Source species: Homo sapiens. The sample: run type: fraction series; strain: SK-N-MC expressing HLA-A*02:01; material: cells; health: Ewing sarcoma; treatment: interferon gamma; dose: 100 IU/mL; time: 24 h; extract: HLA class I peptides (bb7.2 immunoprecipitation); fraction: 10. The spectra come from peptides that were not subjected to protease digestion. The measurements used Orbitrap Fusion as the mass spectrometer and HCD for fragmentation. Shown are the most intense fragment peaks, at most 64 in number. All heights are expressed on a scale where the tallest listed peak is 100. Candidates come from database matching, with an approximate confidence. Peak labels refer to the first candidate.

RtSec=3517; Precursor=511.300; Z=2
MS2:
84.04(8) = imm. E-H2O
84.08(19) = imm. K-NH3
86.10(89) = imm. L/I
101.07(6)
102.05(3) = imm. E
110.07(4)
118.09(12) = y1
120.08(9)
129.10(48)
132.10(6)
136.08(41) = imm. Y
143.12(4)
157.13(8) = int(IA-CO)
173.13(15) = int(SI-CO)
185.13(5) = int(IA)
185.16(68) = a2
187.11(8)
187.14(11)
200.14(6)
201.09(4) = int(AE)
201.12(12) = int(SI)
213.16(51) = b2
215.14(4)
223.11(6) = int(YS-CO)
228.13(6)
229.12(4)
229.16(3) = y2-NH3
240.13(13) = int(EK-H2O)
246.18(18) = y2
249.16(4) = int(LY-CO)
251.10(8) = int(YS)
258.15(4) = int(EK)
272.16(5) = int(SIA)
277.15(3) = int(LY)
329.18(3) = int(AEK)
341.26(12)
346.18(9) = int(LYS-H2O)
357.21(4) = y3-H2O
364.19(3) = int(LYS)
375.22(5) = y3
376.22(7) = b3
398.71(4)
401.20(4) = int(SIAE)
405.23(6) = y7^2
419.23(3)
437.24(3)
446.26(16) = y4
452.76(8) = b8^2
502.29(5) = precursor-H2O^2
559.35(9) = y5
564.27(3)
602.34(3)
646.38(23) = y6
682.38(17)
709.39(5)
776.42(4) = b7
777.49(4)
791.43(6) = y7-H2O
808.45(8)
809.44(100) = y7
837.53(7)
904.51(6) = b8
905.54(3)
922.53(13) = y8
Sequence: VLYSIAEKV
Match confidence: high, 99%
Not ruled out: none in contention
Modifications: none
Molecular formula: C48H80N10O14
Bonds covered: 8 of 8
Residues the ladder does not order: none